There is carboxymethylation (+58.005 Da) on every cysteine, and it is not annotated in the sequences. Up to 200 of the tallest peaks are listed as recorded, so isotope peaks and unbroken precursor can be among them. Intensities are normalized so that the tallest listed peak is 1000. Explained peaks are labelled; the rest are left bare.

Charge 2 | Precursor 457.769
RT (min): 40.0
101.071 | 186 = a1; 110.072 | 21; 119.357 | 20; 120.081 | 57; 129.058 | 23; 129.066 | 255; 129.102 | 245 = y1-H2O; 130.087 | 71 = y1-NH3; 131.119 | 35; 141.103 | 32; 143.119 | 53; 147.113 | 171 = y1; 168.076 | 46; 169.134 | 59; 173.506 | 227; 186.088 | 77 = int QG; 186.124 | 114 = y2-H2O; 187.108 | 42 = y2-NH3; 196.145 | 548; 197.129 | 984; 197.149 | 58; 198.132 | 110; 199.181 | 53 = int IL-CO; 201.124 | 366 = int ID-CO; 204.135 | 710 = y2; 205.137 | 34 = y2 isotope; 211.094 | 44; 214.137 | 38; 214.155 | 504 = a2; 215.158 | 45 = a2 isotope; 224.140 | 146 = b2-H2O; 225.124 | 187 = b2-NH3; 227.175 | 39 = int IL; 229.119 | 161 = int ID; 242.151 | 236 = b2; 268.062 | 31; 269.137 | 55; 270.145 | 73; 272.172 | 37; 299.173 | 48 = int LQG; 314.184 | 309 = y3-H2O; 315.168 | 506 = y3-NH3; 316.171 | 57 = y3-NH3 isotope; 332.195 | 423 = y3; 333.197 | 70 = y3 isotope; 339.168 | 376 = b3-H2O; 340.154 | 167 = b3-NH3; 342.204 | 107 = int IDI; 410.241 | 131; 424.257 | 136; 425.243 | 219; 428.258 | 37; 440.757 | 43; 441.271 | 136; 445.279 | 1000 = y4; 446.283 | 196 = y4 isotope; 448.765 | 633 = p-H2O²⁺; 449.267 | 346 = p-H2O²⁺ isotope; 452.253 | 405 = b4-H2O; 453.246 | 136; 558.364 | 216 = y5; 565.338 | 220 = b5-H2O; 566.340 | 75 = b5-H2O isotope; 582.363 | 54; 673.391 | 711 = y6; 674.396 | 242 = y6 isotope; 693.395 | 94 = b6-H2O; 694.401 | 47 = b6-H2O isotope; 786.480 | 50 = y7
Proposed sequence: QIDILQGK
Confidence in the match: confident
Mods: none | Calculated mass: 913.5233 Da | Bond coverage: 7 of 7 | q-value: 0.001 | Observed mass: 913.523 Da | Order not shown by the fragments: none

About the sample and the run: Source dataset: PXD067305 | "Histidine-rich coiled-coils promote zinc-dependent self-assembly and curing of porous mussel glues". The specimen is from Mytilus edulis. Proteins were proteolysed with trypsin. The instrument used was Orbitrap Fusion.